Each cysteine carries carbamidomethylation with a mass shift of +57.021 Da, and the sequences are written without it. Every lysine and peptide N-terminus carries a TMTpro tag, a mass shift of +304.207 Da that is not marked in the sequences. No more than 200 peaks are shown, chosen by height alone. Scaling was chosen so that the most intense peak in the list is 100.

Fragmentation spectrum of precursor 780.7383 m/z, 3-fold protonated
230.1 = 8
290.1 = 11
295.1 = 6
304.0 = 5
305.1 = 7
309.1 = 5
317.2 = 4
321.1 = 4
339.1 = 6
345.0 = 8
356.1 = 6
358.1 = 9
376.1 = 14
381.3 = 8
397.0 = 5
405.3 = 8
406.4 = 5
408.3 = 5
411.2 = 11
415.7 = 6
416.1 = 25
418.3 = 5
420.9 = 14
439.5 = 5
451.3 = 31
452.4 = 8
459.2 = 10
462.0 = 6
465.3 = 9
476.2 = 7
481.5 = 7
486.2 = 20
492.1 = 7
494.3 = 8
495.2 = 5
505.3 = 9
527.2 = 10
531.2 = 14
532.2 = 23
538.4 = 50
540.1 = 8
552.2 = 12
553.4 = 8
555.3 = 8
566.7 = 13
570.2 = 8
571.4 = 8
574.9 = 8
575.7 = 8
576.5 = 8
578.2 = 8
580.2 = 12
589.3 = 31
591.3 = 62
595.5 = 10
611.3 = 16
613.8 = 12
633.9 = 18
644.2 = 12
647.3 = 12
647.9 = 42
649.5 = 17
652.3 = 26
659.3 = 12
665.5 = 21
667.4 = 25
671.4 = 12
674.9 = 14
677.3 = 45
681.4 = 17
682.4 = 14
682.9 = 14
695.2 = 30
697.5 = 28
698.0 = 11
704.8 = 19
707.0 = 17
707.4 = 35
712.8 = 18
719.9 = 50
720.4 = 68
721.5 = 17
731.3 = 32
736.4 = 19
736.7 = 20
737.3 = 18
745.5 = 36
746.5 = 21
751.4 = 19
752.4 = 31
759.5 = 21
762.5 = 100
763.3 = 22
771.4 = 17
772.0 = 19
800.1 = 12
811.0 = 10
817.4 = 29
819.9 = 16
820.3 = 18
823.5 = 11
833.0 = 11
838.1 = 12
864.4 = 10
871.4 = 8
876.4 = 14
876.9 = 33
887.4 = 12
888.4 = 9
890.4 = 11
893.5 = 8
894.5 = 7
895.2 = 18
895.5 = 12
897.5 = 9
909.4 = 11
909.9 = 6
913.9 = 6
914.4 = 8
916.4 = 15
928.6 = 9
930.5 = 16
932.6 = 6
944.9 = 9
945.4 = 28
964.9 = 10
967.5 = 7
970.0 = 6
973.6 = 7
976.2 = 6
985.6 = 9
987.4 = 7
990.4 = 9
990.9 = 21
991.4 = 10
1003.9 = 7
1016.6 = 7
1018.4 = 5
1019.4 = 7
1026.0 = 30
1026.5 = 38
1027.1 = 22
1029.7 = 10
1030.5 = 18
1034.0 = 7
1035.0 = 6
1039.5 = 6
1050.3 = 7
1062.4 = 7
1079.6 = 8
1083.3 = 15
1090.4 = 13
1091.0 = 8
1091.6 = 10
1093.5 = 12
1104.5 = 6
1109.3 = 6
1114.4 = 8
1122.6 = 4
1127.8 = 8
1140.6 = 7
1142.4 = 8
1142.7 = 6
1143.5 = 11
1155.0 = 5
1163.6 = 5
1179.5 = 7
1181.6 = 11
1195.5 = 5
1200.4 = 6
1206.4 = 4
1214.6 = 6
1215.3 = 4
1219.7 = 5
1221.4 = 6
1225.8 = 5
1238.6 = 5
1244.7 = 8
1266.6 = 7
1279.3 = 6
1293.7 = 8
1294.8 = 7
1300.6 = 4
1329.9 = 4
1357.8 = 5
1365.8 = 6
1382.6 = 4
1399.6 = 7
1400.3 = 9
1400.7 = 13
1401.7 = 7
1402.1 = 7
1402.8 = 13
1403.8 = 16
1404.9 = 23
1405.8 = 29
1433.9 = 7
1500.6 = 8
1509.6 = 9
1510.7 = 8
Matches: {"GAVGSFTTAEGAADVLDLADR": 0.85}
Modified residues: only the fixed ones
Error: +0.0 ppm
Explained intensity: 10%
Bonds covered: 7 of 20
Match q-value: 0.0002
Protein match: Hydrolase, alpha/beta fold family (KY5_6285c, A0A291QIM4)
Location: 58-78
Taxon: Streptomyces formicae
Neutral mass: 2339.193 Da
Matched peaks: 290.1 -> y_2+, 405.3 -> a_2+, 532.2 -> b_3+, 589.3 -> y_5+ or b_4+, 677.3 -> b_12++, 712.8 -> b_13++, 759.5 -> y_15++, 819.9 -> b_15++, 823.5 -> b_6+, 833.0 -> y_16++, 876.4 -> y_17++ or b_16++, 916.4 -> y_8+, 987.4 -> y_9+, 990.4 -> b_18++ or y_20++, 1026.5 -> b_19++

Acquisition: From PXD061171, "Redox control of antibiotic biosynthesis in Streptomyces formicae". The sample under study is from Streptomyces formicae. Enzyme: trypsin. The instrument was Orbitrap Eclipse, and the fragmentation method was CID. Low-resolution MS/MS; allow 0.5 m/z on fragment masses.